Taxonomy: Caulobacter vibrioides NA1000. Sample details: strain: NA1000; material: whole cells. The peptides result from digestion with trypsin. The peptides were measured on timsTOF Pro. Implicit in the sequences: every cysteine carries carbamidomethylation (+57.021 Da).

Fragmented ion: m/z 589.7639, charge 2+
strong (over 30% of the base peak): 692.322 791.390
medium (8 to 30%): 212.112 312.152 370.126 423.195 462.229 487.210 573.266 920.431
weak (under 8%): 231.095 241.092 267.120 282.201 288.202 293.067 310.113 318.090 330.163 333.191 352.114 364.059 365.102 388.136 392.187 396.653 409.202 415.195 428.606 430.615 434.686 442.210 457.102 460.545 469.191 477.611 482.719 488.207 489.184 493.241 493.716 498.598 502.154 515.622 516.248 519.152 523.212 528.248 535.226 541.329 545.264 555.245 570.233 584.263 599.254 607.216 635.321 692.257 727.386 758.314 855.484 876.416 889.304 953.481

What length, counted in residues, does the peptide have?
Residues: 10.

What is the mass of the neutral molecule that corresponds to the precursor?
First m/z − 1.00728, then × 2: 1177.513 Da.

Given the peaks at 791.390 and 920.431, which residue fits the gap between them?
The residue mass of glutamine (Q) with deamidation is 129.043, which matches the gap of 129.041.

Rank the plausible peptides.
  EEQ[Deamidated]VTEESAR (confidence 0.99)

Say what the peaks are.
a2 = 231.10; y3 = 333.19; b3-H2O = 370.13; b3 = 388.14; y4 = 462.23; b4-H2O = 469.19; b4 = 487.21; b5-H2O = 570.23; y5-H2O = 573.27; y6 = 692.32; y7 = 791.39; y8 = 920.43